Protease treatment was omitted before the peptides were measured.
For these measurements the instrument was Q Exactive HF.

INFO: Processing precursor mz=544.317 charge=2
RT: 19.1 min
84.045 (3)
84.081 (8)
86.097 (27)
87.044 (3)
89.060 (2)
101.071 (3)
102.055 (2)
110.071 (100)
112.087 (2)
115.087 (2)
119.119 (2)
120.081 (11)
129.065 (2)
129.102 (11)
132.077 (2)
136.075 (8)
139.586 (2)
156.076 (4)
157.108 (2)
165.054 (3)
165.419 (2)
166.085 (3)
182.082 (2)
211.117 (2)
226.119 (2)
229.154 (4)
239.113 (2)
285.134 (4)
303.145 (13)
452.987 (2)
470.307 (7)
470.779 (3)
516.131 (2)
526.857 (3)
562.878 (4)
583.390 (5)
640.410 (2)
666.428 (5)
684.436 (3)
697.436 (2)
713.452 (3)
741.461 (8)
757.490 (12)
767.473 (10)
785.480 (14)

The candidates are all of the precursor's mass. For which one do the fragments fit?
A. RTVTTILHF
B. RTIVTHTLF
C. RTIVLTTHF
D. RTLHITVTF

C: RTIVLTTHF. The b and y ion matches total 3 for A, 2 for B, 6 for C and 1 for D.

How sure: high
Ion assignments: immonium H 110.07; immonium L/I 86.10; b7 785.48; y2 303.15; a7 757.49; immonium F 120.08; b7-H2O 767.47; b4 470.31; b5 583.39; b6-H2O 666.43; y2-H2O 285.13; b6 684.44; y1 166.09; immonium R-NH3 112.09; internal TH 239.11; internal TH-CO 211.12